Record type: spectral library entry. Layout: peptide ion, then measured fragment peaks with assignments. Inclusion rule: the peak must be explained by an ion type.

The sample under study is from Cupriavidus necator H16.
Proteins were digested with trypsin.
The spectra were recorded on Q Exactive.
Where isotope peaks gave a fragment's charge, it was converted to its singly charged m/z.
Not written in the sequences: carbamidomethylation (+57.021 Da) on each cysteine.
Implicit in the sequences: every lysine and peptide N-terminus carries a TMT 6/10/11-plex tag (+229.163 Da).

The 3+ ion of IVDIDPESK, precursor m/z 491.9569
102.056 3 Imm-E
185.093 4 internal DP-CO
199.109 25 internal PE-CO
201.124 4 internal DI-CO
213.088 2 internal DP
227.104 17 internal PE
229.119 3 internal DI
230.171 48 tag ion
315.261 16 a_1
343.256 29 b_1
376.277 24 y_1
414.329 2 a_2
442.324 15 b_2
445.298 2 y_2-H2O
463.309 83 y_2
557.351 100 b_3
574.341 16 y_3-H2O
592.352 42 y_3
642.440 3 a_4
670.436 15 b_4
671.395 9 y_4-H2O
689.405 45 y_4
785.462 54 b_5
Assignment confidence: 99%

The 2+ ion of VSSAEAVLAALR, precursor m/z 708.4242
102.056 5 Imm-E
112.088 4 Imm-R-NH3
158.093 6 y_1-NH3
175.120 29 y_1
230.172 52 tag ion
301.246 11 a_1
329.241 11 b_1
703.384 6 b_5
713.470 4 y_7
774.423 22 b_6
873.493 18 b_7
986.576 7 b_8
1000.585 5 y_10
1057.608 5 b_9
1087.614 16 y_11
1415.849 100 prec
Assignment confidence: 99%

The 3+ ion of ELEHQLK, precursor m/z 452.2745
101.072 26 Imm-Q
110.072 100 Imm-H
230.172 47 tag ion
331.220 8 a_1
359.215 20 b_1
376.278 59 y_1
472.299 21 b_2
489.362 40 y_2
573.345 15 a_3
599.412 11 y_3-H2O
600.394 13 y_3-NH3
601.343 65 b_3
617.424 14 y_3
710.407 11 a_4
738.402 29 b_4
866.461 12 b_5
Assignment confidence: 99%

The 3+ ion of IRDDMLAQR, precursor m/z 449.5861
101.072 16 Imm-Q
104.054 17 Imm-M
112.088 18 Imm-R-NH3
158.093 13 y_1-NH3
175.120 72 y_1
230.172 100 tag ion
374.216 17 y_3
487.303 11 y_4
614.385 13 b_3
618.341 17 y_5
712.386 18 b_4-NH3
729.414 53 b_4
860.454 12 b_5
945.542 9 a_6
973.534 11 b_6
1346.741 64 prec
Assignment confidence: 99%

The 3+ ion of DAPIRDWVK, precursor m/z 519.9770
112.088 13 Imm-R-NH3
159.093 19 Imm-W
230.172 100 tag ion
345.199 20 b_1
376.278 80 y_1
416.237 29 b_2
475.347 24 y_2
661.426 13 y_3
880.473 12 b_6-NH3
897.504 16 b_6
1213.728 52 y_8
Assignment confidence: 99%